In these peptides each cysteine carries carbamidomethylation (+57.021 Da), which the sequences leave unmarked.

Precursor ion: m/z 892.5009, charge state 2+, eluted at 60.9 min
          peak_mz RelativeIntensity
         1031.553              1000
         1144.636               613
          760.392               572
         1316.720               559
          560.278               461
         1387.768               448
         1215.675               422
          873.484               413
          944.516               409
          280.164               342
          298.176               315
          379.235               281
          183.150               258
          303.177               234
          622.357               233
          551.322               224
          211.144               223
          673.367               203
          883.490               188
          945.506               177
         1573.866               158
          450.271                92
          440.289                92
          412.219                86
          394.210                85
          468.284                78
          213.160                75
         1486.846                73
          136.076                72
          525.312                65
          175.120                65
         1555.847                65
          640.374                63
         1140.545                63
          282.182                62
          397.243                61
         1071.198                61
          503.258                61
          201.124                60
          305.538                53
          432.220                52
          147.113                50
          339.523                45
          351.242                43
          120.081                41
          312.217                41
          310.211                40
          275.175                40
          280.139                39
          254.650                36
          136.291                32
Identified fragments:
  175.120 y1
  303.177 y2
  432.220 y3
  503.258 y4
  560.278 y5
  673.367 y6
  760.392 y7
  873.484 y8
  944.516 y9
  1031.553 y10
  1144.636 y11
  1215.675 y12
  1316.720 y13
  1387.768 y14
  1486.846 y15
  1573.866 y16
  211.144 b2
  298.176 b3
  397.243 b4
  468.284 b5
  640.374 b7
  1555.847 y16-H2O
  280.164 b3-H2O
  379.235 b4-H2O
  450.271 b5-H2O
  551.322 b6-H2O
  622.357 b7-H2O
  183.150 a2
  440.289 a5
  883.490 precursor-H2O 2+
  201.124 internal LS
Assignment: PLSVATALSALSLGAEQR - 98%
PTMs: none | Molecular formula: C77H134N22O26 | Calculated monoisotopic mass: 1782.9840 Da | Mass error: +1.8 ppm | Share of listed intensity explained: 87% | From protein: Pigment epithelium-derived factor (SERPINF1, P36955) | Observed mass: 1782.987 Da | Order not shown by the fragments: P1-L2

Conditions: The biological material was derived from Homo sapiens. For these spectra the fragmentation method was HCD.